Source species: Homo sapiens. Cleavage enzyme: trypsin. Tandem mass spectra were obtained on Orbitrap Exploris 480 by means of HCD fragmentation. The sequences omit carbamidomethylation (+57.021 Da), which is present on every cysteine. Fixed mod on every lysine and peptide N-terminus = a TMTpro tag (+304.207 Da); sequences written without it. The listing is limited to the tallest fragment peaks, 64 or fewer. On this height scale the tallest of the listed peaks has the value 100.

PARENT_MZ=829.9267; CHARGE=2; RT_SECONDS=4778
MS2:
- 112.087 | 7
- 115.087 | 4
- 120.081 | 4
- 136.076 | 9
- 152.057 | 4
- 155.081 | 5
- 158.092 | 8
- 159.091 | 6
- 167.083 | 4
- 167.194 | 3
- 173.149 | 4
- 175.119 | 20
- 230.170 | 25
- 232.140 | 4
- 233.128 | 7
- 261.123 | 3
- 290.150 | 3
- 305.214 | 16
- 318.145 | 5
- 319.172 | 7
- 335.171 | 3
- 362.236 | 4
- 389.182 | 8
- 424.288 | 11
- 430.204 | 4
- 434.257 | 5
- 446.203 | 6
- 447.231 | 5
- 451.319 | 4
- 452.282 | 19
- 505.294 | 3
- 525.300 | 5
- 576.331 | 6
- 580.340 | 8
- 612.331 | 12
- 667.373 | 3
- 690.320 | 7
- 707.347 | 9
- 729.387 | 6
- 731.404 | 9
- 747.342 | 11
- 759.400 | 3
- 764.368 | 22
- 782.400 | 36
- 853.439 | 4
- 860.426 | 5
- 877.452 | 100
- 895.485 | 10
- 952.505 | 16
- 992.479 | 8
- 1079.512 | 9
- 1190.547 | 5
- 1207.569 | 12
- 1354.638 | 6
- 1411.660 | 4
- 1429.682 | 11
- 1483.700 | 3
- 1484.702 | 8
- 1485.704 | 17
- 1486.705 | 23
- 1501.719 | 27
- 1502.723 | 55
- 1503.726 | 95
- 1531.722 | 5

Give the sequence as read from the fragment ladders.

A precursor at m/z 829.9267 with charge 2+ means a neutral mass of 1657.839 Da.

y ladder (C-terminus first), start = water + proton (19.018):
y1 175.119: +156.101 = R
y2 232.140: +57.021 = G
y3 319.172: +87.032 = S
y4 447.231: +128.059 = Q
y6 707.347: +260.116 = a gap, perhaps L/I + M(+15.99), or P + Y
y7 764.368: +57.021 = G
y8 877.452: +113.084 = L/I
y9 992.479: +115.027 = D
y10 1079.512: +87.033 = S
y11 1207.569: +128.057 = Q
Last y ion to whole peptide (MH+): 451.28 = F with the terminal +304.21

The b series goes from the N-terminus, and its starting value is a proton (1.007):
b1 452.282: +451.275 = F with the terminal +304.21
b2 580.340: +128.058 = Q
b3 667.373: +87.033 = S
b4 782.400: +115.027 = D
b5 895.485: +113.085 = L/I
b6 952.505: +57.020 = G

These singly charged ions give only part of the sequence: FQSDLG[260.116 Da]QSGR. L is written for L/I.

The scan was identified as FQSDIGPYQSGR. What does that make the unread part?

Gap 260.116 -> PY (260.116)
The peptide's calculated mass is 1657.838 Da.

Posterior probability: 99%
Interpreted peaks:
m/z 112.087: imm. R-NH3
m/z 120.081: imm. F
m/z 136.076: imm. Y
m/z 155.081: int GP
m/z 158.092: y1-NH3+
m/z 175.119: y1+
m/z 232.140: y2+
m/z 233.128: int PY-CO
m/z 261.123: int PY
m/z 305.214: tag ion
m/z 318.145: int GPY
m/z 319.172: y3+
m/z 389.182: int PYQ
m/z 424.288: a1+
m/z 430.204: y4-NH3+
m/z 446.203: int GPYQ
m/z 447.231: y4+
m/z 452.282: b1+
m/z 580.340: b2+
m/z 667.373: b3+
m/z 690.320: y6-NH3+
m/z 707.347: y6+
m/z 747.342: y7-NH3+
m/z 764.368: y7+
m/z 782.400: b4+
m/z 860.426: y8-NH3+
m/z 877.452: y8+
m/z 895.485: b5+
m/z 952.505: b6+
m/z 992.479: y9+
m/z 1079.512: y10+
m/z 1190.547: y11-NH3+
m/z 1207.569: y11+